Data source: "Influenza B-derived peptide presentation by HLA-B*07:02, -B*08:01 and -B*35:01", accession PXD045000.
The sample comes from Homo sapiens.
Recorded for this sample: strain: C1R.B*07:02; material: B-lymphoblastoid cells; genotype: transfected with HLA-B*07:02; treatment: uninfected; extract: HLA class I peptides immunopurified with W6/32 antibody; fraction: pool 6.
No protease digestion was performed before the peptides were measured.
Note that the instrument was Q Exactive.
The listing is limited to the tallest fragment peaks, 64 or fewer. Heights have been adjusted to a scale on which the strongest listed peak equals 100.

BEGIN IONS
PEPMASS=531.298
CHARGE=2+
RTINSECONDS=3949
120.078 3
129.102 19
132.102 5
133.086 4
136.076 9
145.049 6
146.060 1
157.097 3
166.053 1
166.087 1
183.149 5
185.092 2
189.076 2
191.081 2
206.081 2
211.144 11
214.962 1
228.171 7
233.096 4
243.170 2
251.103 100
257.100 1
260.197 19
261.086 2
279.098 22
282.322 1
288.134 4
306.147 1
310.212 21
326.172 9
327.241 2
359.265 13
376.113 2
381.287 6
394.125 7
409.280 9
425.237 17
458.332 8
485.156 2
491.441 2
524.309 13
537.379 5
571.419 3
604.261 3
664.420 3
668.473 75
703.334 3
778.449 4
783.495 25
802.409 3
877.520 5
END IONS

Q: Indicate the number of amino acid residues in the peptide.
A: Number of residues: 9.

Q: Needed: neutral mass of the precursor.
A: 1060.581 Da = 2 × (m/z − 1.00728).

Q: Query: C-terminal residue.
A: Leucine or isoleucine, symbol L/I.

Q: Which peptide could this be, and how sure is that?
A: DYDPLVVKL [very strong]

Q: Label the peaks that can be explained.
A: {"132.102": "y1", "136.076": "immonium Y", "183.149": "int PL-CO", "211.144": "int PL", "228.171": "int VK", "243.170": "y2-NH3", "251.103": "a2", "260.197": "y2", "261.086": "b2-H2O", "279.098": "b2", "310.212": "int PLV", "326.172": "int DPL", "327.241": "int VVK", "359.265": "y3", "376.113": "b3-H2O", "394.125": "b3", "409.280": "int PLVV", "425.237": "int DPLV", "458.332": "y4", "537.379": "int PLVVK", "571.419": "y5", "604.261": "b5", "668.473": "y6", "703.334": "b6", "783.495": "y7"}

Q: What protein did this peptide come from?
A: Exocyst complex component 4 (EXOC4, Q96A65), residues 809 to 817.

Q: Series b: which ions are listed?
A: b2, b3, b5 and b6.